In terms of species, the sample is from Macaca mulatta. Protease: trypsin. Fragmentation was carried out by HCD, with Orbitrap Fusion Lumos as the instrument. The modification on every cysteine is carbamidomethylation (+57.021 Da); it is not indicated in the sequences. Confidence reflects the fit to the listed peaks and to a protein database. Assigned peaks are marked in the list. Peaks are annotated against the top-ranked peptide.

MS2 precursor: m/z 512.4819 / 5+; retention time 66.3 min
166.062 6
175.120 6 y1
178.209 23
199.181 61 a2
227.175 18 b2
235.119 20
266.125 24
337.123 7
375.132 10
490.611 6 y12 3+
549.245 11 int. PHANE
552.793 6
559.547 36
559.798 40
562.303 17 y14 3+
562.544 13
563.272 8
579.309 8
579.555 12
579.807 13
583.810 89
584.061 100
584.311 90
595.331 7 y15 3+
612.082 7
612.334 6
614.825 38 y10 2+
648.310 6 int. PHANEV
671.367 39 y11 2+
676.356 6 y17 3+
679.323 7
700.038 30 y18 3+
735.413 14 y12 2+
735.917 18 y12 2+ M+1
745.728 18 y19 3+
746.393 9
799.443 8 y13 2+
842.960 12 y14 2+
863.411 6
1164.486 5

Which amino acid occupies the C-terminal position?
R = arginine.

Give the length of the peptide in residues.
Residues: 22.

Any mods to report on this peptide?
No, there is none to report.

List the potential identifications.
LLPHANEVSQKIGENVRELQQR
Assignment confidence: 99%

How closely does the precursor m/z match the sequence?
theoretical_mz=512.4818; error=+0.2 ppm.

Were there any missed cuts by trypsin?
2, C-terminal to K11 and R17.

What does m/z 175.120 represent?
The ion y1 accounts for m/z 175.120: the last residue (R), charge 1+.

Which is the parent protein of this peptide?
Apolipoprotein A-IV (APOA4, F7FQN6), residues 113 to 134; it is shared, with other genes numbering 1.